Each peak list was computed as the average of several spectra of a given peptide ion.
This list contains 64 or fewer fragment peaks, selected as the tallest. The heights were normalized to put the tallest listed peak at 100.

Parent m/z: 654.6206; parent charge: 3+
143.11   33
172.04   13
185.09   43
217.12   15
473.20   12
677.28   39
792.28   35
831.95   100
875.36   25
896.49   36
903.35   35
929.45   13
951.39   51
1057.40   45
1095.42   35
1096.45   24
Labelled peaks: y6 = 677.28 | y7 = 792.28 | y9 = 1057.40 | y14^2 = 831.95 | y15^2 = 896.49 | a2 = 143.11 | a5 = 473.20
Match: LGESNFQEHQDN[Deamidated]GTEQK [75%]; else LGESNFQEHQDNGTEQ[Deamidated]K [15%]
The site of the modification is ambiguous.

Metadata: Origin (species): Zea mays. Note that fragmentation was by HCD. Fragment m/z values are accurate only to about 0.5.